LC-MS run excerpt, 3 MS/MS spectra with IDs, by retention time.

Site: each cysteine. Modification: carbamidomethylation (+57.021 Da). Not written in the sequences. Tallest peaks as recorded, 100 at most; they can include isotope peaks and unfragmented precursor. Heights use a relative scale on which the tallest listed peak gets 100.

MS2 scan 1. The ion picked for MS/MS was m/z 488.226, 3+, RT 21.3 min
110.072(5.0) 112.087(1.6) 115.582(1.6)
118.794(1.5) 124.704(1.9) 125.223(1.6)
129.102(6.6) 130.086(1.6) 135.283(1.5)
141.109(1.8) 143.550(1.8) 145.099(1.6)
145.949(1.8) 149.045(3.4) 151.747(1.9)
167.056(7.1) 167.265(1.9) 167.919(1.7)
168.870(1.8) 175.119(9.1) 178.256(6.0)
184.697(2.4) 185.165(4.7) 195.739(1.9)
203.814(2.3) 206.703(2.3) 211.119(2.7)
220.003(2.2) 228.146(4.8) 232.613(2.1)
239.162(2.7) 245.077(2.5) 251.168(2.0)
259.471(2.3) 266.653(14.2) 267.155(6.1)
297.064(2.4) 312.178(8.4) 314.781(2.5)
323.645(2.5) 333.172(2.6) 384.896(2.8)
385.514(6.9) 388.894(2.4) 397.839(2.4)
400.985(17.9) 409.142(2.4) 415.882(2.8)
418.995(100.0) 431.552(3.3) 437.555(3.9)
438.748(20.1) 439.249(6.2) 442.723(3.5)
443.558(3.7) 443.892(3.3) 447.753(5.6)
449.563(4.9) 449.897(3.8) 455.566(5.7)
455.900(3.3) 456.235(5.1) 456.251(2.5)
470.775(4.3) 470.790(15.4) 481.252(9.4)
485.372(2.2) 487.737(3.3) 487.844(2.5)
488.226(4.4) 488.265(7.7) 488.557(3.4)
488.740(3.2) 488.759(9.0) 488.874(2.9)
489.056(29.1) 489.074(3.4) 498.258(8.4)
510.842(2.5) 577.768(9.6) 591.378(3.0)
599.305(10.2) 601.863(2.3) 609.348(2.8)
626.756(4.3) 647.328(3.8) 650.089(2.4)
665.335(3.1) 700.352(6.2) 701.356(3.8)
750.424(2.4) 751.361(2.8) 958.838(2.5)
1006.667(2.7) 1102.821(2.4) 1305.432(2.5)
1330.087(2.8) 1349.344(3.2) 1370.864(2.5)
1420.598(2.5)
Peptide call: ARPSS[Phospho]PSTTWHR
Chance of being right: 0.85
Other contenders: ARPS[Phospho]SPSTTWHR, 0.15
Share of listed intensity explained: 19%; Bond coverage: 7 of 11; Precursor neutral mass: 1461.656 Da
Labelled peaks, assuming the first: 110.072: immonium H, 112.087: immonium R-NH3, 175.119: y1, 211.119: b2-NH3, 228.146: b2, 312.178: y2, 333.172: b7-H3PO4++, 442.723: y7++, 455.566: precursor-H3PO4+++, 455.900: precursor-H3PO4+++ iso1, 456.235: precursor-H3PO4+++ iso2, 481.252: b5-H3PO4, 488.226: precursor+++, 488.557: precursor+++ iso1, 498.258: y3, 599.305: y4, 647.328: y11-H3PO4++, 665.335: b7-H3PO4, 700.352: y5, 701.356: y5 iso1

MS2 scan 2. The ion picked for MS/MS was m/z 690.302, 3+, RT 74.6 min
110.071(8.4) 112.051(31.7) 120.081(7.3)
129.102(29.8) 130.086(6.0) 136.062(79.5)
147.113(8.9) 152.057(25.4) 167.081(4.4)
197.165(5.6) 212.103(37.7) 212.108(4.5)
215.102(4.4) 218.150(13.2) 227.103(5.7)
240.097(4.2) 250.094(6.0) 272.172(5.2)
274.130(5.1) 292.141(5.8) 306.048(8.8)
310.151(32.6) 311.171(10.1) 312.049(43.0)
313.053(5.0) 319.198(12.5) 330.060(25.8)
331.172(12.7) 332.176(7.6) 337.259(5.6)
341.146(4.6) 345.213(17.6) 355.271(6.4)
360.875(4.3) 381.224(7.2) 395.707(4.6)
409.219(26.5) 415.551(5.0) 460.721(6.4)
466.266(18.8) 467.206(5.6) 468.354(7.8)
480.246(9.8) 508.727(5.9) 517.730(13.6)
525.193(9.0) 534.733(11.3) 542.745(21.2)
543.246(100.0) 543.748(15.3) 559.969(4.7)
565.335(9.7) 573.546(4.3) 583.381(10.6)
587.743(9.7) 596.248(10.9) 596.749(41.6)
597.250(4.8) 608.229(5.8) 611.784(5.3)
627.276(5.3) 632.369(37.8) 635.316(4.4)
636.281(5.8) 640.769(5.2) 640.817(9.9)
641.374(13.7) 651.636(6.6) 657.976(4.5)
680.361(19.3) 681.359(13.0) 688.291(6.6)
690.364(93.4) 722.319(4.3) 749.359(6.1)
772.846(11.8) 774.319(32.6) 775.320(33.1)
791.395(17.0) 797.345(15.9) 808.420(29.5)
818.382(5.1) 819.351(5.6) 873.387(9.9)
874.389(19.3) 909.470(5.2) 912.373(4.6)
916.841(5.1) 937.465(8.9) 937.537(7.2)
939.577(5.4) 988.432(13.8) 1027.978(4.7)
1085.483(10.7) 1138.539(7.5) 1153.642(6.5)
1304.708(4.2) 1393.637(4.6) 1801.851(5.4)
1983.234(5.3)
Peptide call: ATHVPENS[Phospho]DTEQDVFTAK
Chance of being right: 0.90
Other contenders: ATHVPENSDT[Phospho]EQDVFTAK, 0.10
Share of listed intensity explained: 24%; Bond coverage: 12 of 17; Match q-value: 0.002; Precursor neutral mass: 2067.884 Da
Labelled peaks, assuming the first: 110.071: immonium H, 120.081: immonium F, 129.102: y1-H2O, 130.086: y1-NH3, 147.113: y1, 218.150: y2, 292.141: b3-H2O, 310.151: b3, 319.198: y3, 341.146: internal PEN, 381.224: a4, 395.707: y7-H2O++, 409.219: b4, 460.721: y8-NH3++, 466.266: y4, 467.206: b9-H3PO4++, 517.730: b10-H3PO4++, 565.335: y5, 611.784: y11-H3PO4++, 635.316: b6, 680.361: y6, 681.359: y6 iso1, 749.359: b7, 791.395: y7-NH3, 808.420: y7, 818.382: b8-H3PO4, 937.465: y8

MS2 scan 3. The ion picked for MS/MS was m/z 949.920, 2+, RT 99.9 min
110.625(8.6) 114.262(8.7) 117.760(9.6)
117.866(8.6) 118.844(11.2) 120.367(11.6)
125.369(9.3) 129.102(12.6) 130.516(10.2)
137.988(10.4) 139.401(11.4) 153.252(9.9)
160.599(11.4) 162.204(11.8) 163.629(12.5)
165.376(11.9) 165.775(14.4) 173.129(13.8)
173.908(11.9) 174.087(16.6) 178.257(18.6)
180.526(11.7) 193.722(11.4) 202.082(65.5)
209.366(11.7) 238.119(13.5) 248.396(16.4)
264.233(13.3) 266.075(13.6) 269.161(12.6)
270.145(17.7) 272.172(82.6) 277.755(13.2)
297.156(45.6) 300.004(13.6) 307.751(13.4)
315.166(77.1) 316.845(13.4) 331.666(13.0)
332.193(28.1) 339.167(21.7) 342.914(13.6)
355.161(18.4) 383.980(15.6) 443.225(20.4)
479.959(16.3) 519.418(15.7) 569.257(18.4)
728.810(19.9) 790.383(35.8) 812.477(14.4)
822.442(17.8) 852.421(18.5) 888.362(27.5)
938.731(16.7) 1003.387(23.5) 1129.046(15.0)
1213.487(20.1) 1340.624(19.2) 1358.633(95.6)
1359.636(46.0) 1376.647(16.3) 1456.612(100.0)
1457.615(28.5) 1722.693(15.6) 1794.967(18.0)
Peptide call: NSLQPEQVDSFQSS[Phospho]PR
Chance of being right: 0.85
Share of listed intensity explained: 52%; Bond coverage: 6 of 15; Precursor neutral mass: 1897.825 Da; Peptide ends: one end was not made by the enzyme
Labelled peaks: 174.087: a2, 202.082: b2, 272.172: y2, 297.156: b3-H2O, 315.166: b3, 355.161: internal QPE, 443.225: b4, 569.257: internal PEQVD, 728.810: y12++, 790.383: y7-H3PO4, 888.362: y7, 1003.387: y8, 1213.487: y10-NH3, 1358.633: y12-H3PO4, 1359.636: y12-H3PO4 iso1, 1456.612: y12, 1457.615: y12 iso1

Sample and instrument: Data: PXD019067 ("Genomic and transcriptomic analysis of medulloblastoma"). This one is from Mus musculus. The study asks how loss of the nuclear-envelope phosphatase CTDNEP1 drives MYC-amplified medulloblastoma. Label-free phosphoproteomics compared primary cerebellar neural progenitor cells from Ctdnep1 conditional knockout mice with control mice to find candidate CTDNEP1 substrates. Recorded for this sample: material: cerebellar neural progenitor cells (primary culture); extract: phosphopeptides. Proteins were subjected to digestion with trypsin. Mass spectrometer used: LTQ Orbitrap Elite.